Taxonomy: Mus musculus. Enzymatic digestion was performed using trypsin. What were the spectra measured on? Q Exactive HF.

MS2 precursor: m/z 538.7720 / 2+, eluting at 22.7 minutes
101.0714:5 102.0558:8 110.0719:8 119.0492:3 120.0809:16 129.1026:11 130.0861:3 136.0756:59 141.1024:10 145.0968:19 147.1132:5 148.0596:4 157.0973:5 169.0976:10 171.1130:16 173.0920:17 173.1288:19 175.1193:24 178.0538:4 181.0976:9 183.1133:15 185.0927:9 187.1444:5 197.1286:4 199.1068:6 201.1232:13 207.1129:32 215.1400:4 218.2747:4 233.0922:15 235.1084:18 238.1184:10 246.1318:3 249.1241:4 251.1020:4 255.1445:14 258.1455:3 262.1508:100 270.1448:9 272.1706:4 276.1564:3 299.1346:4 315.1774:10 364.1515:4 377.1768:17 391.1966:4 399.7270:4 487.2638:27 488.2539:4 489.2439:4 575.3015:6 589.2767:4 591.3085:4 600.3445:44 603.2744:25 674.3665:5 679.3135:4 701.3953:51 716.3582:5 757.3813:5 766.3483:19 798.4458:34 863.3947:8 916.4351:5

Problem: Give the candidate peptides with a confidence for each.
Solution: YDPTLSQPR
ID confidence: 99%

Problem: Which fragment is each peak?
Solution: y1 (175.1193) | y2 (272.1706) | y4 (487.2638) | y5 (600.3445) | y6 (701.3953) | y7 (798.4458) | y7^2 (399.7270) | y2-NH3 (255.1445) | a2 (251.1020) | immonium Q (101.0714) | immonium Y (136.0756)

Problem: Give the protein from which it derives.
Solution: Serine/threonine-protein phosphatase 4 regulatory subunit 3A (Ppp4r3a, Q6P2K6), residues 226 to 234.

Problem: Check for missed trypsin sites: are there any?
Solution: The peptide contains none.

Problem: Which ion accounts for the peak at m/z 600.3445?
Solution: The annotation at m/z 600.3445 is y5, which stands for the last 5 residues (LSQPR), charge 1+.

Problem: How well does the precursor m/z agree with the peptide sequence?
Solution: The theoretical m/z is 538.7722, which gives an error of -0.3 ppm.